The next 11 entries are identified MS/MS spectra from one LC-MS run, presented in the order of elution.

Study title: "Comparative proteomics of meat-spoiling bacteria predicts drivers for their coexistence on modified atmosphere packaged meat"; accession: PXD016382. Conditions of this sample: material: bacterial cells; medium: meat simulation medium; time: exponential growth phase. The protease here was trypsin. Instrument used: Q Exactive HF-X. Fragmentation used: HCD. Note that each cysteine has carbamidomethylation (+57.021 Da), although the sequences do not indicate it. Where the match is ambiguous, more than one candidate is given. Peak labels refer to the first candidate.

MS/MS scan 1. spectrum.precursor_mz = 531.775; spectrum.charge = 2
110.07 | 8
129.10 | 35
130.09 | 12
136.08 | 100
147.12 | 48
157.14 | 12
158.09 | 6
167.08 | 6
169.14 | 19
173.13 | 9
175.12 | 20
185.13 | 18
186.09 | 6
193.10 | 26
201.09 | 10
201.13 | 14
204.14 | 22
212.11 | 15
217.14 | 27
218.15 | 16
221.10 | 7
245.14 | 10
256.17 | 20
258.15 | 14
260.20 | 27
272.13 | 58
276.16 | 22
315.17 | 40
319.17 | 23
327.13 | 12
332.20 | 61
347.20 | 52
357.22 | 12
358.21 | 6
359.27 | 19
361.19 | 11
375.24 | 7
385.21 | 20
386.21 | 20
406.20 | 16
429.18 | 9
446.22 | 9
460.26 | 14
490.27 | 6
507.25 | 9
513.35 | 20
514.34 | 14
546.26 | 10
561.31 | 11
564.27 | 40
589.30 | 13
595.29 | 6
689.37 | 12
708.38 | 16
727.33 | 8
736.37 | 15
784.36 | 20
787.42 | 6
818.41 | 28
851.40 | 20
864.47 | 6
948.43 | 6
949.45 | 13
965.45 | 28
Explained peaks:
- 175.12: y1+
- 375.24: y3+
- 490.27: y4+
- 561.31: y5+
- 689.37: y6+
- 818.41: y7+
- 949.45: y8+
- 245.14: b2+
- 158.09: y1-NH3+
- 358.21: y3-NH3+
- 217.14: a2+
Possible sequences:
1. IMEQADSLR	high, 90%
Matched intensity: 12%; Bond coverage: 7 of 8; Measured neutral mass: 1061.535 Da

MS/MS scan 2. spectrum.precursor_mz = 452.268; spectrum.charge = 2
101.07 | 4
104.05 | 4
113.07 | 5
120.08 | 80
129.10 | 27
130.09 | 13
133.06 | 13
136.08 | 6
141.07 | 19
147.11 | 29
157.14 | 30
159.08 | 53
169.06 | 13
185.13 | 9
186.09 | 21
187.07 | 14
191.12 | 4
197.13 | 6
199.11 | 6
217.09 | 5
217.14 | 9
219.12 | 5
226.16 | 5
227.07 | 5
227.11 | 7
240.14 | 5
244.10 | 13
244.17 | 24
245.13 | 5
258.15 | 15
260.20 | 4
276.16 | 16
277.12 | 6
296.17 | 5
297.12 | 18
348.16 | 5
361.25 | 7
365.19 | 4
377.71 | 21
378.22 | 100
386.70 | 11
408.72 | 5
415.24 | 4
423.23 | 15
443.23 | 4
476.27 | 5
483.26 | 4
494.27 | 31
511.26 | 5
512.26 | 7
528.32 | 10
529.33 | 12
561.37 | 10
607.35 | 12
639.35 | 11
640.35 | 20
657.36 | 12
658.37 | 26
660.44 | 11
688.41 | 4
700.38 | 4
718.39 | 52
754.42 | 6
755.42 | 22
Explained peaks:
- 147.11: y1+
- 260.20: y2+
- 361.25: y3+
- 561.37: y5+
- 660.44: y6+
- 244.10: b2+
- 129.10: y1-H2O+
- 130.09: y1-NH3+
- 227.07: b2-NH3+
- 101.07: Imm-Q
Possible sequences:
1. DQVTVTLK	high, 90%
Matched intensity: 13%; Bond coverage: 5 of 7; Protein: DNA-binding protein (BTBSAS_30092, A0A291KE66); Organism: Brochothrix thermosphacta; Measured neutral mass: 902.521 Da

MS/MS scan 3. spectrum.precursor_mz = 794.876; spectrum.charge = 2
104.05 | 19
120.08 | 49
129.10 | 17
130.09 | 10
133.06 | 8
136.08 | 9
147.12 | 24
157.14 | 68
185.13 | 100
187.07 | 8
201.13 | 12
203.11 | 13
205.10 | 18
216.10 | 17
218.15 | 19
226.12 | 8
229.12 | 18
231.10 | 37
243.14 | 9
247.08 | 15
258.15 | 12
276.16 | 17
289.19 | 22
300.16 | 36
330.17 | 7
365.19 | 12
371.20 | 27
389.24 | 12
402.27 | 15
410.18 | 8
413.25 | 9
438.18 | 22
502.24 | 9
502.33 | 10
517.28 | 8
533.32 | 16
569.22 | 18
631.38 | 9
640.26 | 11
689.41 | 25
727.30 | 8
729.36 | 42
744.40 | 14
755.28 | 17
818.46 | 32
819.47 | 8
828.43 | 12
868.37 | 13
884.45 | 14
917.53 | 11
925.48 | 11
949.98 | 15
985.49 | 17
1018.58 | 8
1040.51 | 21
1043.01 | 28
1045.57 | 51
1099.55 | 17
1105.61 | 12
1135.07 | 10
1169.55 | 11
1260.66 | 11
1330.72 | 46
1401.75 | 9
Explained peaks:
- 147.12: y1+
- 276.16: y2+
- 389.24: y3+
- 502.33: y4+
- 631.38: y5+
- 925.48: y7+
- 1040.51: y8+
- 1169.55: y9+
- 205.10: b2+
- 129.10: y1-H2O+
- 130.09: y1-NH3+
- 258.15: y2-H2O+
- 104.05: Imm-M
- 120.08: Imm-F
- 136.08: Imm-Y
Possible sequences:
1. FGTNEDMYELIEK	very high, 99%
Matched intensity: 20%; Bond coverage: 9 of 12; Measured neutral mass: 1587.737 Da

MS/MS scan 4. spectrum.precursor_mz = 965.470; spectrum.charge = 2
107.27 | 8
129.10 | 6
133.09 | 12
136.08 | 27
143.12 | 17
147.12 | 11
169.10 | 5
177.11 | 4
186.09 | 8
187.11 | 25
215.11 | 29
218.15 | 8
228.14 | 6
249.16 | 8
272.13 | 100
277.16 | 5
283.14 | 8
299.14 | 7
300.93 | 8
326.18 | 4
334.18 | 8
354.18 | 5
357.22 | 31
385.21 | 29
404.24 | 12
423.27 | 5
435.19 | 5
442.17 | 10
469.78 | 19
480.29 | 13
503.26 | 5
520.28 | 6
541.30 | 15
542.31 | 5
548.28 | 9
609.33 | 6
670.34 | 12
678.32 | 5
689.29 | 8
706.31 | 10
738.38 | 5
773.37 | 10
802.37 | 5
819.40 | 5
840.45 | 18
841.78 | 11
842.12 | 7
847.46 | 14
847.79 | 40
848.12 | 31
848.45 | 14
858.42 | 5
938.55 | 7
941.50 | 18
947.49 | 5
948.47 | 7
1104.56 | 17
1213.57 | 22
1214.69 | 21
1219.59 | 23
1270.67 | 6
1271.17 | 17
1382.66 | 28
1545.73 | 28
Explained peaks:
- 147.12: y1+
- 218.15: y2+
- 404.24: y3+
- 541.30: y4+
- 670.34: y5+
- 840.45: y7+
- 941.50: y8+
- 1104.56: y9+
- 1219.59: y10+
- 1382.66: y11+
- 1545.73: y12+
- 773.37: y12++
- 858.42: y14++
- 215.11: b2+
- 272.13: b3+
- 385.21: b4+
- 548.28: b5+
- 129.10: y1-H2O+
- 187.11: a2+
- 357.22: a4+
- 520.28: a5+
- 249.16: internal-IY-CO
- 277.16: internal-IY
- 334.18: internal-GIY
- 442.17: internal-YYD
- 136.08: Imm-Y
Possible sequences:
1. DVGIYYDYTGIEHWAK	very high, 99%
Matched intensity: 56%; Bond coverage: 13 of 15; Measured neutral mass: 1928.925 Da

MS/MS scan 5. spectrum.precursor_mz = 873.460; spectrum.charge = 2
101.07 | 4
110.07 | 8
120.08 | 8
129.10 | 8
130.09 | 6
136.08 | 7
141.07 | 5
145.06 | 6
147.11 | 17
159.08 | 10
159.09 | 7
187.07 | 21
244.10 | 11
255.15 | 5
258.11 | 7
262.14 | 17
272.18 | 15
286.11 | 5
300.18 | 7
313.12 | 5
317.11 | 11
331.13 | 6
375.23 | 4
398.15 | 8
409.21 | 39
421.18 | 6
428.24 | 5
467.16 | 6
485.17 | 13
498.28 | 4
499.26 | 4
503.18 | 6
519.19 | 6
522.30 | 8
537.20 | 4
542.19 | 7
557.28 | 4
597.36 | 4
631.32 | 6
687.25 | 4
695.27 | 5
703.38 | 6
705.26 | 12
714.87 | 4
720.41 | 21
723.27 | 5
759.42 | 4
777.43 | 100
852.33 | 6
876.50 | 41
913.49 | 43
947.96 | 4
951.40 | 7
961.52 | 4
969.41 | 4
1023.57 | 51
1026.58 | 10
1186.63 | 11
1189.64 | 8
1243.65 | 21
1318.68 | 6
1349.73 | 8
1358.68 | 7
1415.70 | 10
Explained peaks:
- 147.11: y1+
- 913.49: y8+
- 1026.58: y9+
- 1189.64: y10+
- 1318.68: y11+
- 300.18: b2+
- 428.24: b3+
- 557.28: b4+
- 129.10: y1-H2O+
- 130.09: y1-NH3+
- 714.87: y12-H2O++
- 272.18: a2+
- 101.07: Imm-Q
- 136.08: Imm-Y
- 159.09: Imm-W
Possible sequences:
1. WLQEYLPNLNQEAK	high, 90%
Matched intensity: 21%; Bond coverage: 6 of 13; Protein: Phenylalanine--tRNA ligase beta subunit (pheT, A0A1D2L887); Organism: Brochothrix thermosphacta; Measured neutral mass: 1744.905 Da
Probably co-isolated: GEGSGDGYFVGPTIFDK [z=2] - b2+ 187.07, b3+ 244.10, y2+ 262.14, b4+ 331.13, y3+ 409.21, b6+ 503.18, y4+ 522.30, y6+ 720.41, b8+ 723.27, y7+ 777.43, y8+ 876.50, b10+ 969.41, y9+ 1023.57, y10+ 1186.63, y11+ 1243.65, y12+ 1358.68, y13+ 1415.70

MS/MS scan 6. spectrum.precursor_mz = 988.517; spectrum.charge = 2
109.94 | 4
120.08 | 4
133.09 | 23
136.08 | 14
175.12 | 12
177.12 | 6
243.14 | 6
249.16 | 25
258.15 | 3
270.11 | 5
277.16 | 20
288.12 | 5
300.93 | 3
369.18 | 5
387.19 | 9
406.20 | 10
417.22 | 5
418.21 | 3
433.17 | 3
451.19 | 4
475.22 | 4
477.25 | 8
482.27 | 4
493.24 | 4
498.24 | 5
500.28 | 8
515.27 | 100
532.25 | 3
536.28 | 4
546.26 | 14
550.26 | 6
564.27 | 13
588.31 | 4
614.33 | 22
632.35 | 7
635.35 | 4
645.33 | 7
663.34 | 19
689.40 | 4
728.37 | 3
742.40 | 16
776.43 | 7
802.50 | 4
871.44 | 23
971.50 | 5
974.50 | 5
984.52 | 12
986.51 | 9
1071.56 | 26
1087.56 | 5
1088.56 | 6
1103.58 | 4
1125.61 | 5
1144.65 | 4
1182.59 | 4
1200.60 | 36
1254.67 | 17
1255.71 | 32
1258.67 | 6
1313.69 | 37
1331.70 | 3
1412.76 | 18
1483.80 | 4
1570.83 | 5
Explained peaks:
- 175.12: y1+
- 418.21: y3+
- 515.27: y4+
- 614.33: y5+
- 742.40: y6+
- 871.44: y7+
- 984.52: y8+
- 1071.56: y9+
- 536.28: y9++
- 1200.60: y10+
- 1313.69: y11+
- 1412.76: y12+
- 1483.80: y13+
- 1570.83: y14+
- 277.16: b2+
- 406.20: b3+
- 493.24: b4+
- 564.27: b5+
- 663.34: b6+
- 776.43: b7+
- 498.24: y4-NH3+
- 1182.59: y10-H2O+
- 475.22: b4-H2O+
- 546.26: b5-H2O+
- 645.33: b6-H2O+
- 974.50: b9-H2O+
- 249.16: a2+
- 635.35: a6+
- 243.14: internal-IE
- 258.15: internal-SAV
- 270.11: internal-ESA-H2O
- 288.12: internal-ESA
- 387.19: internal-ESAV
- 136.08: Imm-Y
Possible sequences:
1. YIESAVIESIEQVPNER	very high, 99%
Matched intensity: 71%; Bond coverage: 14 of 16; Protein: Rqc2 homolog RqcH (fbnA, A0A1D2KVW8); Organism: Brochothrix thermosphacta; Measured neutral mass: 1975.019 Da

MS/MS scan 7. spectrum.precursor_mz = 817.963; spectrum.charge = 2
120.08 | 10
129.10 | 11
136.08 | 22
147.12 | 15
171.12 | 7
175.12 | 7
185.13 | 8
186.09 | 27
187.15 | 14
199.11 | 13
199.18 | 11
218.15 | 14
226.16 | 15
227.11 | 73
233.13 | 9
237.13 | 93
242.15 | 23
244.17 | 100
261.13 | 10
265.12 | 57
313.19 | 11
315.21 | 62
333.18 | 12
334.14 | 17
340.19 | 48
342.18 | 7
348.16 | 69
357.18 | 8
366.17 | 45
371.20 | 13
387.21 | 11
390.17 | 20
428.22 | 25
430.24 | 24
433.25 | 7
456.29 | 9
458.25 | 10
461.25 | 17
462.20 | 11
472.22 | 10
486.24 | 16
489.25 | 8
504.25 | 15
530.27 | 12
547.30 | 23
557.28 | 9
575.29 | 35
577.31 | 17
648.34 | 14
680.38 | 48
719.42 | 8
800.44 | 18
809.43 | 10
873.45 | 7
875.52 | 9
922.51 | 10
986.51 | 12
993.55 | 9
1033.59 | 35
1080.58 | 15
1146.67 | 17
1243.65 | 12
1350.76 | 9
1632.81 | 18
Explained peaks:
- 147.12: y1+
- 719.42: y7+
- 875.52: y9+
- 1033.59: y11+
- 1146.67: y12+
- 1350.76: y14+
- 186.09: b2+
- 342.18: b4+
- 489.25: b5+
- 129.10: y1-H2O+
- 472.22: b5-NH3+
- 120.08: Imm-F
Possible sequences:
1. ANVGFIGTGVMGTGIIK	high, 90%
Matched intensity: 12%; Bond coverage: 8 of 16; Protein: Beta-hydroxyacid dehydrogenase (Acts on 3-hydroxypropionate with NADP) (ohaC, A0A1D2LZN7); Organism: Brochothrix thermosphacta; Measured neutral mass: 1633.911 Da
Probably co-isolated: TYTLPELPYEYSALEPHIDAK [z=3] - y2+ 218.15, b2+ 265.12, y3+ 333.18, b3+ 366.17, y6+ 680.38, y7+ 809.43, y8+ 922.51, y9+ 993.55, y10+ 1080.58, y11+ 1243.65, y14+ 1632.81

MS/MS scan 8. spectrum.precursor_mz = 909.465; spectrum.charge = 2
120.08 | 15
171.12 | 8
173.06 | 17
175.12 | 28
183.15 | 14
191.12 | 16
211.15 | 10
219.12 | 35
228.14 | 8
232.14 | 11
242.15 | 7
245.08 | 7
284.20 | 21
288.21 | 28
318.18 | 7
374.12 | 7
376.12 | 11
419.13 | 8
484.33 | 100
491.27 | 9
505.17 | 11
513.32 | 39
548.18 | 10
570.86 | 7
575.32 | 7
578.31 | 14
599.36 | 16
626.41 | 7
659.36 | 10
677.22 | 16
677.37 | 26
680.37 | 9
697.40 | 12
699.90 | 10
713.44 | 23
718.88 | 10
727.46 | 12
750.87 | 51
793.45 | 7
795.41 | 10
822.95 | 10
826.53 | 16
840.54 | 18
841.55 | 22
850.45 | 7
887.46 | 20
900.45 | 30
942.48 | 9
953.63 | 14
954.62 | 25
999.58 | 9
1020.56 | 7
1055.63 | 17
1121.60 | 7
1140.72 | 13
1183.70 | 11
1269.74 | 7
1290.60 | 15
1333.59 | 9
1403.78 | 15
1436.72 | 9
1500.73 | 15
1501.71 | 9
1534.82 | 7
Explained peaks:
- 175.12: y1+
- 288.21: y2+
- 575.32: y5+
- 795.41: y7+
- 942.48: y8+
- 1290.60: y11+
- 1500.73: y13+
- 750.87: y13++
- 219.12: b2+
- 318.18: b3+
- 191.12: a2+
- 900.45: parent-H2O++
- 120.08: Imm-F
Possible sequences:
1. AFVPLSNM(ox)FGYATDLR	very high, 99%
Matched intensity: 27%; Bond coverage: 8 of 15; Protein: Elongation factor G (fusA, A0A1D2JVD7); Organism: Brochothrix thermosphacta; Measured neutral mass: 1816.915 Da

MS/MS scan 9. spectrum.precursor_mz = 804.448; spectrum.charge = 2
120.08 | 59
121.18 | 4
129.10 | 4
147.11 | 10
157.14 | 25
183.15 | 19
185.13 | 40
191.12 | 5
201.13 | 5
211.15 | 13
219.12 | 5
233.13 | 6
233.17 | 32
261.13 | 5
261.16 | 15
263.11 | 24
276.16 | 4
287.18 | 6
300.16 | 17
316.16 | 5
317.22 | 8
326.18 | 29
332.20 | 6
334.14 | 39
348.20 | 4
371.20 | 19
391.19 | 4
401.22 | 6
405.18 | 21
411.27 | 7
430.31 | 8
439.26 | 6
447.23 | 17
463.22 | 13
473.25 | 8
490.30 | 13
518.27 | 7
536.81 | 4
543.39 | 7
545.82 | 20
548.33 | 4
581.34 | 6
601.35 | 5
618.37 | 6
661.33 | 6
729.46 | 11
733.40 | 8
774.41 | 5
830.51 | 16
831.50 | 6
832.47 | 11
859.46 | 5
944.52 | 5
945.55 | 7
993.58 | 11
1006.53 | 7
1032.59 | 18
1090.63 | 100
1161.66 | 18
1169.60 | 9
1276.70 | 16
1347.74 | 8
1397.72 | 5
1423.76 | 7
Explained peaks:
- 147.11: y1+
- 317.22: y3+
- 430.31: y4+
- 543.39: y5+
- 729.46: y7+
- 830.51: y8+
- 993.58: y9+
- 1090.63: y10+
- 545.82: y10++
- 1161.66: y11+
- 581.34: y11++
- 1276.70: y12+
- 1423.76: y13+
- 185.13: b2+
- 332.20: b3+
- 447.23: b4+
- 518.27: b5+
- 129.10: y1-H2O+
- 536.81: y10-H2O++
- 157.14: a2+
- 191.12: internal-AF-CO
- 219.12: internal-AF
- 233.13: internal-PY-CO
- 261.13: internal-PY
- 263.11: internal-FD
- 300.16: internal-GEL
- 334.14: internal-AFD
- 405.18: internal-AFDA
- 661.33: internal-PYTGEL
- 120.08: Imm-F
Possible sequences:
1. LAFDAPYTGELLGLK	very high, 99%
Matched intensity: 62%; Bond coverage: 11 of 14; Measured neutral mass: 1606.881 Da
Probably co-isolated: FLSDISLVDQPFVK [z=2] - b2+ 261.16, b3+ 348.20, b4+ 463.22, y5+ 618.37, y6+ 733.40, y7+ 832.47, y8+ 945.55, y9+ 1032.59, y12+ 1347.74

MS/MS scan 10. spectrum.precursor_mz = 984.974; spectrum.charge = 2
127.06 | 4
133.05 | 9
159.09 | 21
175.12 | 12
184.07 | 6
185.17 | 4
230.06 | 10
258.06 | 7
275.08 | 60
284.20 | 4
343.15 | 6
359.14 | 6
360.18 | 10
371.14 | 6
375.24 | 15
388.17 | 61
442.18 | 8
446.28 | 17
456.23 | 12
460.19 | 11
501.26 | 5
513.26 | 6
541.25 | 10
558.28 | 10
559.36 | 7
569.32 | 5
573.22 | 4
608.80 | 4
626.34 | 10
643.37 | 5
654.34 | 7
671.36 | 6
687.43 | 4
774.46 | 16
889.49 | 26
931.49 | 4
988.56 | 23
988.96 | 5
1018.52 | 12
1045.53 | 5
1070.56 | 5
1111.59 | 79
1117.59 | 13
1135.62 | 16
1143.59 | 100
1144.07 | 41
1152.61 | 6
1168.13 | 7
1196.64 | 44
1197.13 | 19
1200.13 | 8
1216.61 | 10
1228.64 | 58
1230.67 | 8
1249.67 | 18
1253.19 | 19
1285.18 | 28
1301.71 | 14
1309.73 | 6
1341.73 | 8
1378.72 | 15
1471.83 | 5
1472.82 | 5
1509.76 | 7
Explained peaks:
- 175.12: y1+
- 375.24: y3+
- 446.28: y4+
- 559.36: y5+
- 687.43: y6+
- 774.46: y7+
- 889.49: y8+
- 988.56: y9+
- 1135.62: y10+
- 1249.67: y11+
- 1378.72: y12+
- 1509.76: y13+
- 359.14: b3+
- 460.19: b4+
- 442.18: b4-H2O+
- 573.22: b5-H2O+
- 159.09: Imm-W
Possible sequences:
1. GDWTMENFVDSQIASIR	very high, 99%
Matched intensity: 23%; Bond coverage: 13 of 16; Protein: GMP synthase [glutamine-hydrolyzing] (guaA, A0A1D2LS55); Organism: Brochothrix thermosphacta; Measured neutral mass: 1967.933 Da

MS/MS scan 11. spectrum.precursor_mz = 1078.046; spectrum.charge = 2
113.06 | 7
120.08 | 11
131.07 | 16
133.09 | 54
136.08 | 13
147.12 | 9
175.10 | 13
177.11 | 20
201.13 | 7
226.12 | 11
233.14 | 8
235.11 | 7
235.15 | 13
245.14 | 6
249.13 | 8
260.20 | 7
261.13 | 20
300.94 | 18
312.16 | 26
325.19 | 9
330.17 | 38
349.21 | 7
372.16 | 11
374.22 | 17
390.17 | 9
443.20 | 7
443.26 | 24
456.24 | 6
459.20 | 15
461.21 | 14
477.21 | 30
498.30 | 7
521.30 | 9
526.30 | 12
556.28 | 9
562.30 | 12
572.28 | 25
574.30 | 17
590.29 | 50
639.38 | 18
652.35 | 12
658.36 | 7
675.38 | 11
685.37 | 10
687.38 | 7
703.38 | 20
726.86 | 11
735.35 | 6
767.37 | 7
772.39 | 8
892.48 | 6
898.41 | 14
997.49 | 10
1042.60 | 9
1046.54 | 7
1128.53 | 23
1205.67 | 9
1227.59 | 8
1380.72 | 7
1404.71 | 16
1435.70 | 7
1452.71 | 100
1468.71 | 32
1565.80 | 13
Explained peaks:
- 147.12: y1+
- 349.21: y3+
- 521.30: y5+
- 652.35: y6+
- 767.37: y7+
- 898.41: y8+
- 997.49: y9+
- 1128.53: y10+
- 1227.59: y11+
- 1452.71: y13+
- 726.86: y13++
- 1565.80: y14+
- 201.13: b2+
- 330.17: b3+
- 443.26: b4+
- 590.29: b5+
- 703.38: b6+
- 1435.70: y13-NH3+
- 312.16: b3-H2O+
- 526.30: b5-CH4SO+
- 572.28: b5-H2O+
- 639.38: b6-CH4SO+
- 685.37: b6-H2O+
- 562.30: a5+
- 675.38: a6+
- 226.12: internal-PQ
- 233.14: internal-LM(ox)-CO
- 261.13: internal-LM(ox)
- 325.19: internal-PQV
- 372.16: internal-ELM(ox)-H2O
- 374.22: internal-LM(ox)L
- 390.17: internal-ELM(ox)
- 456.24: internal-PQVM
- 477.21: internal-SELM(ox)
Possible sequences:
1. ISELM(ox)LPQVMVMDMTATTK	very high, 99%
Matched intensity: 62%; Bond coverage: 14 of 18; Measured neutral mass: 2154.077 Da